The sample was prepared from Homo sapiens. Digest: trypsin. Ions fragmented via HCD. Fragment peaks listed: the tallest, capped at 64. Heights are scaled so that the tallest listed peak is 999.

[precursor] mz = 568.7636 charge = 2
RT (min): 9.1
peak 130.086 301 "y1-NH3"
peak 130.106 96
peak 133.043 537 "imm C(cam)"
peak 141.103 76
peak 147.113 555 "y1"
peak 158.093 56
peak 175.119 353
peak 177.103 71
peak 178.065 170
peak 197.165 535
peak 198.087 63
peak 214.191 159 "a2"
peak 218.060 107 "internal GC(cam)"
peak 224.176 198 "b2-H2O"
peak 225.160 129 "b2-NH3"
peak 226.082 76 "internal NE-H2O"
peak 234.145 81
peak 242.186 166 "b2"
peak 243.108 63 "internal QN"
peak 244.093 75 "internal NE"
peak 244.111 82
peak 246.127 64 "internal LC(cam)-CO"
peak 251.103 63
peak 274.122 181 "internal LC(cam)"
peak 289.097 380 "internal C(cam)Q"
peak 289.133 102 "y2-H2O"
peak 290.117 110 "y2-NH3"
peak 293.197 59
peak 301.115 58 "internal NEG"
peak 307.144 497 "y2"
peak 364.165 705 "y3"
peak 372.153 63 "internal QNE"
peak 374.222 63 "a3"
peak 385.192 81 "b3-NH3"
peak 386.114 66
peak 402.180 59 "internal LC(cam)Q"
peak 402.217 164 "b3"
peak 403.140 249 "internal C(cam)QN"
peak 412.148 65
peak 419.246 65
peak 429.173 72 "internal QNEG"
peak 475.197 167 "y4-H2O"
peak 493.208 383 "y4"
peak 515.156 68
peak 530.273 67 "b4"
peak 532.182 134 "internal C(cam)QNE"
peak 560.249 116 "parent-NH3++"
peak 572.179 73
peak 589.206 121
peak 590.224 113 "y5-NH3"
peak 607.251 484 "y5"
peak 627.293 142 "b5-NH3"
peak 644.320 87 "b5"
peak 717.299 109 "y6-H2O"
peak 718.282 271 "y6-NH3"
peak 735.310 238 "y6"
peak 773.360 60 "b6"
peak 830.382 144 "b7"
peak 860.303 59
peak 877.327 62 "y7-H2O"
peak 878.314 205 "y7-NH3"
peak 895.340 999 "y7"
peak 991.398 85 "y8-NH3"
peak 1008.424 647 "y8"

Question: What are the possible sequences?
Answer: KLC(cam)QNEGC(cam)K
Reliability: very strong, 99%
Could also be: nothing close

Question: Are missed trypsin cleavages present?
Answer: Total missed: 1 (after K1).

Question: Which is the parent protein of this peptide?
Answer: Microsomal triglyceride transfer protein large subunit (MTTP, P55157), residues 438 to 446.